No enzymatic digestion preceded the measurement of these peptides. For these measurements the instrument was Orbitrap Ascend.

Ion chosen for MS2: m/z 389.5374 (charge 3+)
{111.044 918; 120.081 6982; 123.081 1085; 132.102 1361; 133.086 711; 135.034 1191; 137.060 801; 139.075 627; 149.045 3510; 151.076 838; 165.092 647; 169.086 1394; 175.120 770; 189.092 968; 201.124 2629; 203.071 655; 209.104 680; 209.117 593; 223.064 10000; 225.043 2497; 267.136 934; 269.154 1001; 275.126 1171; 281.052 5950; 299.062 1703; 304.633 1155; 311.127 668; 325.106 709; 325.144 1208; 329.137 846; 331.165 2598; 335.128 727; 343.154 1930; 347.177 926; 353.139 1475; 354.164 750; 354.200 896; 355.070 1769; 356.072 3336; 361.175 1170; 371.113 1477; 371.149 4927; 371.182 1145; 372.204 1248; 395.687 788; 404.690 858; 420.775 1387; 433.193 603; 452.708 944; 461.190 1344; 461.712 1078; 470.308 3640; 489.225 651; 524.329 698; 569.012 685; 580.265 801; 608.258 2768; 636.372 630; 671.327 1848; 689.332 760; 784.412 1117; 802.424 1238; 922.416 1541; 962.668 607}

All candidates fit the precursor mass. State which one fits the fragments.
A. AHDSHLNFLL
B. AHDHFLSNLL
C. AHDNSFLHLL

Option B. b and y ions matched: 4 for A, 9 for B and 4 for C.

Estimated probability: 0.99
Peaks accounted for: 132.102: y1 +L, 209.104: b2 +AH, 461.190: b4 +DH, 608.258: b5 +F, 304.633: b5²⁺, 361.175: b6²⁺ +L, 404.690: b7²⁺ +S, 922.416: b8 +N, 461.712: b8²⁺, 395.687: b7-H2O²⁺, 452.708: b8-H2O²⁺, 433.193: a4, 580.265: a5, 120.081: F immonium